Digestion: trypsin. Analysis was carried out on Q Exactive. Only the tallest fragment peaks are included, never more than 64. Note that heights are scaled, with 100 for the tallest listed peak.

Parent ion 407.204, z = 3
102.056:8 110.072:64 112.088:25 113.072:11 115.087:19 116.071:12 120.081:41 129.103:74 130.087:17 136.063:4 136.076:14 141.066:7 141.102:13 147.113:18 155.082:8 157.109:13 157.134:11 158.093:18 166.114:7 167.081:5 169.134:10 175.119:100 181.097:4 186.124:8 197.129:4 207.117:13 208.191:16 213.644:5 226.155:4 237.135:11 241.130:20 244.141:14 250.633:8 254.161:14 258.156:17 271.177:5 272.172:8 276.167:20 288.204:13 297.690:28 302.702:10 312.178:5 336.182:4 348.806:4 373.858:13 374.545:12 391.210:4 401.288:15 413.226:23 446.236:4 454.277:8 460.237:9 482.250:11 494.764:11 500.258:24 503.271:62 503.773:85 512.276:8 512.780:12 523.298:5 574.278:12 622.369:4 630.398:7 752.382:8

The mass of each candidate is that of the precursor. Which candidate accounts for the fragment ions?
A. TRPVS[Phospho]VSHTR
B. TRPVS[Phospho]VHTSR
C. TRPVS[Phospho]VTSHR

A. Matched b and y fragment ions: 8 for A, 5 for B and 6 for C.

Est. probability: 99%
Annotated peaks:
110.072: H immonium
112.088: R-NH3 immonium
157.109: y1-H2O
158.093: y1-NH3
175.119: y1
207.117: y3(2+)
241.130: b2-NH3
250.633: y4(2+)
258.156: b2
276.167: y2
374.545: p-H3PO4(3+)
413.226: y3
454.277: b4
482.250: y4-H2O
500.258: y4
523.298: b5-H3PO4
622.369: b6-H3PO4